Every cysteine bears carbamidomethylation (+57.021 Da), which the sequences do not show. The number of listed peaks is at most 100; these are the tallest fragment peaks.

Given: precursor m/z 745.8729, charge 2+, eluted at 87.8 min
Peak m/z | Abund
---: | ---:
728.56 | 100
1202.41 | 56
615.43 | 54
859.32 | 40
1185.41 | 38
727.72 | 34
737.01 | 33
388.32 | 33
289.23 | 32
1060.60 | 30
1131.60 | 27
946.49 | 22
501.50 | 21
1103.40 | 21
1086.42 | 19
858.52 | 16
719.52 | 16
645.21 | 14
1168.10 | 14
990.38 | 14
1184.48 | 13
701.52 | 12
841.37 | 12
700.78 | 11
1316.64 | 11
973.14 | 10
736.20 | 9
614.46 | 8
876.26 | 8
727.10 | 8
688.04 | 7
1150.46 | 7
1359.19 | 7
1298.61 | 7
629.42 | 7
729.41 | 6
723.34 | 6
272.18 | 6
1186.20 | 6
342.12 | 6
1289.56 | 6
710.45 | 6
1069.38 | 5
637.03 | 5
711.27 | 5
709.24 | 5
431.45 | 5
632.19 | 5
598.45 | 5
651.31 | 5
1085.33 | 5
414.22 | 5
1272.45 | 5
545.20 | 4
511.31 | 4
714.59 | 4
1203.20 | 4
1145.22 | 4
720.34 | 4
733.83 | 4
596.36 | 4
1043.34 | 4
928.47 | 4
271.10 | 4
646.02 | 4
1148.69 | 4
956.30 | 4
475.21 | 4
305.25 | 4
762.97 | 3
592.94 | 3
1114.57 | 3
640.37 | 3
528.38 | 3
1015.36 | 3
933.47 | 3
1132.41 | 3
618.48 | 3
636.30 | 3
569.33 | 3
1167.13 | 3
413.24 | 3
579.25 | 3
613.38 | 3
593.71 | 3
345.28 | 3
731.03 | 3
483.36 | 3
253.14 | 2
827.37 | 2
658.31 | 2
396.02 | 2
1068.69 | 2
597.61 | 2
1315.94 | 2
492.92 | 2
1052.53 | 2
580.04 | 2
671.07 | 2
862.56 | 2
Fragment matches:
388.32  y3
501.50  y4
615.43  y5
728.56  y6
859.32  y7
946.49  y8
1060.60  y9
1131.60  y10
645.21  y12++
545.20  b6
632.19  b7
876.26  b9
990.38  b10
1103.40  b11
1316.64  b13
483.36  y4-H2O
598.45  y5-NH3
710.45  y6-H2O
928.47  y8-H2O
1114.57  y10-NH3
342.12  b4-H2O
413.24  b5-H2O
414.22  b5-NH3
614.46  b7-H2O
858.52  b9-H2O
1086.42  b11-NH3
1298.61  b13-H2O
289.23  y2 or b3
1184.48  b12-H2O or y11-H2O
1202.41  y11 or b12
737.01  precursor-H2O++
729.41  y6 M+1
1132.41  y10 M+1
Suggested sequence: NSSAANSMLNLVNR
Match confidence: 0.99
Other candidates: none in contention
Mods: none; Molecular formula: C59H103N21O22S; Theoretical neutral mass: 1489.7307 Da; Error: +0.3 ppm; Share of listed intensity explained: 62%; Cleavages seen: 10 of 13; From protein: Major ampullate spidroin 3B variant 3 (MaSp3B3, A0A8X6WIM3); Order taken from the database: N1-S2, S3-A4, V12-N13

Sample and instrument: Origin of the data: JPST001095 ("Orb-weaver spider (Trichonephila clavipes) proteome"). The sample was prepared from Trichonephila clavipes. Recorded for this sample: material: dragline silk. Proteins were subjected to digestion with trypsin. Source instrument: LTQ Orbitrap. MS2 resolution: low (0.5 m/z tolerance).